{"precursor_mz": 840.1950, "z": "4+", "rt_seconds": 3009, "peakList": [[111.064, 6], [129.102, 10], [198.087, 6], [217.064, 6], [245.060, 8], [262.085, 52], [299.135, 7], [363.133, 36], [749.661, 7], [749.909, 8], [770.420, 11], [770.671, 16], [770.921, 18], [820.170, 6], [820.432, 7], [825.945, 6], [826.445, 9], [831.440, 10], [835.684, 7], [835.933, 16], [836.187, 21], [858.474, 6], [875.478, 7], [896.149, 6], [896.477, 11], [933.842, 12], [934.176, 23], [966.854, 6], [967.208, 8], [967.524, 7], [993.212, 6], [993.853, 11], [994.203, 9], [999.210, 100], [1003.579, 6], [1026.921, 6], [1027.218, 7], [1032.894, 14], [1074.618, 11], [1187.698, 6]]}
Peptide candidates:
  M(ox)NTPVLNDNLRAATEALCNLLAKEDKVVASK, 0.90
PTMs: oxidation on M1 | Molecular formula: C142H245N41O48S2 | Precursor error: +2.3 ppm | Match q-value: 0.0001 | From protein: YlbF family regulator (Amuc_1588, B2ULM1) | Residues: 1-31 | Organism: Akkermansia muciniphila | Observed mass: 3356.751 Da
Interpreted peaks: 999.210 = y28+++, 262.085 = b2, 363.133 = b3, 934.176 = y26+++ iso1, 836.187 = p-NH3++++ iso1, 835.933 = p-NH3++++, 1032.894 = y29+++, 933.842 = y26+++, 1074.618 = y10, 896.477 = y25+++ iso1, 129.102 = y1-H2O, 245.060 = b2-NH3, 749.909 = y28++++ iso1, 875.478 = y8, 835.684 = p-H2O++++, 749.661 = y28++++, 299.135 = b3-CH4SO, 966.854 = y27+++, 896.149 = y25+++, 1003.579 = y9, 198.087 = b2-CH4SO, 1187.698 = y11

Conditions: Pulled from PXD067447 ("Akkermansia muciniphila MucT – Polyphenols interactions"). Organism of origin: Akkermansia muciniphila ATCC BAA-835. The sample: strain: MucT (ATCC BAA-835); material: cells; medium: basal medium; treatment: vehicle control; time: 12 h. enzyme=trypsin. Run on Orbitrap Exploris 480, fragmented with HCD.